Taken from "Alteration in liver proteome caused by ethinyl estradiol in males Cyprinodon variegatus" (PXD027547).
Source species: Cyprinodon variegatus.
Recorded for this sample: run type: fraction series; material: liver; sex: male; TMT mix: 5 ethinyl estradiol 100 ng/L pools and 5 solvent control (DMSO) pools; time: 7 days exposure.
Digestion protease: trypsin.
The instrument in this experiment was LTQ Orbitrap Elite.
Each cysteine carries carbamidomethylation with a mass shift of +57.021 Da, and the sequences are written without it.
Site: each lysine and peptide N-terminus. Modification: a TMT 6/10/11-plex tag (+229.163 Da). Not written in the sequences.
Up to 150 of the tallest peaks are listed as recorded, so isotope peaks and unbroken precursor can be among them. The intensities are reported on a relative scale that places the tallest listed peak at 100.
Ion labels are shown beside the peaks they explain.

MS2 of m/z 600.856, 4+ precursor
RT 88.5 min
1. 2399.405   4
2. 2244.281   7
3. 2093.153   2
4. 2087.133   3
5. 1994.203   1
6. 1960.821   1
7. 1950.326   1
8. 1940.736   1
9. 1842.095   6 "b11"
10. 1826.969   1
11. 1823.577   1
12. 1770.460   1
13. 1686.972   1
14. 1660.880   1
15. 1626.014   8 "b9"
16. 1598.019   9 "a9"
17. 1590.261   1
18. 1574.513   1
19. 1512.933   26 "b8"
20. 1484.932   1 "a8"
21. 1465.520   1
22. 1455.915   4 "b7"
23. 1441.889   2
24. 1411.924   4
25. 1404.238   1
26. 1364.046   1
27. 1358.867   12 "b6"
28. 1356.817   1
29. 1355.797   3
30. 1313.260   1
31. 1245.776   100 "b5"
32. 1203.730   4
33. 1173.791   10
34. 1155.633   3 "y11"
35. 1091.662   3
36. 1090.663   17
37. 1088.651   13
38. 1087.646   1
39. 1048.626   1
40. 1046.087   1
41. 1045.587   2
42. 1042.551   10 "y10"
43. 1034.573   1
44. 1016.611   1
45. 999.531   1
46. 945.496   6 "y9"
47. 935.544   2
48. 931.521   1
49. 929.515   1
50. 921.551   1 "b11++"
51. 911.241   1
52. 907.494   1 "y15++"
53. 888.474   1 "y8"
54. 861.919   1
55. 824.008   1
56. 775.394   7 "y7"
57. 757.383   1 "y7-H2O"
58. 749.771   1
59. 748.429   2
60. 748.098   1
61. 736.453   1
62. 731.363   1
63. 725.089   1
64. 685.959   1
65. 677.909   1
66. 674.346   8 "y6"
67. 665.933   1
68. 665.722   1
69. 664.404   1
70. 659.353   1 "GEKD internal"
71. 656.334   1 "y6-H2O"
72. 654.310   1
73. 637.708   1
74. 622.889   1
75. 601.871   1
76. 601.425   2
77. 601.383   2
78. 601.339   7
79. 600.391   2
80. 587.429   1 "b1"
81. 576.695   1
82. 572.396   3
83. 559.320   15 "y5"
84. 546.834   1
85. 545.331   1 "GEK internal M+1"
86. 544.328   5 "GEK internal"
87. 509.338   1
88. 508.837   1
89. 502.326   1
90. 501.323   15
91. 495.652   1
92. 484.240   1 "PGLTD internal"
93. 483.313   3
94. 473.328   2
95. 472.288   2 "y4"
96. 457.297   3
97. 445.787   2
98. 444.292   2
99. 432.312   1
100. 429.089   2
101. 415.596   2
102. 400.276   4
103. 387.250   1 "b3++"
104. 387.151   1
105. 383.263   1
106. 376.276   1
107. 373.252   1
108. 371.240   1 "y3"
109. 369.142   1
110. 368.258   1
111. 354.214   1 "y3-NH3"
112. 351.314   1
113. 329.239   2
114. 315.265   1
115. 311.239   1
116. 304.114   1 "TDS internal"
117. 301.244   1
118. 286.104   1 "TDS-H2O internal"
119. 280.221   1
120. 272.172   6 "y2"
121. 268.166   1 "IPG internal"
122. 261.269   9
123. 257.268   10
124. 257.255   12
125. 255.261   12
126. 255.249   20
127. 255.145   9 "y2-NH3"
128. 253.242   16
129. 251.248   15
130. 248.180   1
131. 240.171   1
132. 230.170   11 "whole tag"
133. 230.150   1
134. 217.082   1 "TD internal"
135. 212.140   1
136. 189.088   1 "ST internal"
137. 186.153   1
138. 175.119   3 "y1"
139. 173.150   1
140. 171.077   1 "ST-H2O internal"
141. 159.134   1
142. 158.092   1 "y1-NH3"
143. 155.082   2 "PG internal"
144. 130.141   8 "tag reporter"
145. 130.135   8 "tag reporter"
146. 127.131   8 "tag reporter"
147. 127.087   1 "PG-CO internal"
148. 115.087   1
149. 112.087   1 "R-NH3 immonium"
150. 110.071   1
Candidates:
1. KGEKDIPGLTDSTVPR (confidence 99%)
Formula: C97[13C]12H185N24[15N]3O32; Calculated monoisotopic mass: 2399.3993 Da; Intensity explained: 52%; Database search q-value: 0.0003; Protein: 40S ribosomal protein S6 (A0A3Q2FT16)